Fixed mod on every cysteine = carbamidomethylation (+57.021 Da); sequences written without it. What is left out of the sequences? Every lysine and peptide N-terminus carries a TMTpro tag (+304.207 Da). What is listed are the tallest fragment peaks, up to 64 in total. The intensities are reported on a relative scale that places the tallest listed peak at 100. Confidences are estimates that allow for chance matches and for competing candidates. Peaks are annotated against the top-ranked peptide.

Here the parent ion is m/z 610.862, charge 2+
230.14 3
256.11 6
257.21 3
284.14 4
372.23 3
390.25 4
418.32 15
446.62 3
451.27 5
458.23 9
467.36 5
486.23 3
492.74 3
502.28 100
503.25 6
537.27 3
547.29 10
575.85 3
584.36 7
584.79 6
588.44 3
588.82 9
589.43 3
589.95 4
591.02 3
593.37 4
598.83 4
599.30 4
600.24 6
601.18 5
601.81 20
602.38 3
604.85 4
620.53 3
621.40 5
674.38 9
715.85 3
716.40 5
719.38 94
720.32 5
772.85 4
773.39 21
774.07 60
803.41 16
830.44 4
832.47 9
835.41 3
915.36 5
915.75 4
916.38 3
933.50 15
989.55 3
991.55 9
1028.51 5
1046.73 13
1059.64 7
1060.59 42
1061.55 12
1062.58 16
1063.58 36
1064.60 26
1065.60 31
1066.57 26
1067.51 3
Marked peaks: y3-NH3 = 372.23 | a1 = 390.25 | b1 = 418.32 | y4 = 502.28 | y4 13C = 503.25 | b2 = 547.29 | y5-H2O = 599.30 | y5-NH3 = 600.24 | p-H2O++ = 601.81 | y6 = 674.38 | b4 = 719.38 | b4 13C = 720.32 | y7 = 803.41 | b5 = 832.47 | b6 = 933.50 | b7-H2O = 1028.51 | b7 = 1046.73
Likeliest peptide: IEGDLTLR, 0.99
Elemental formula: C47[13C]7H94N12[15N]2O17
Theoretical neutral mass: 1219.7097 Da
Backbone bonds with an ion: 6 of 7
Species: Streptomyces formicae
Neutral mass: 1219.709 Da

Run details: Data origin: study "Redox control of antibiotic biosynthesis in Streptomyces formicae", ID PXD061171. Sample origin: Streptomyces formicae. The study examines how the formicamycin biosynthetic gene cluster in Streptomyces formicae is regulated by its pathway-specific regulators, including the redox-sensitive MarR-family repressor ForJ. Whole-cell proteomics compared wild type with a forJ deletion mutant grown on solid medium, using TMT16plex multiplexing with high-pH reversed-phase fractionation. Recorded for this sample: material: whole-cell biomass; medium: SFM agar; time: 5 days growth. Digested with trypsin. Peptides were fragmented with CID and the spectra were recorded on Orbitrap Eclipse. The fragment scans are low resolution (about ±0.5 m/z).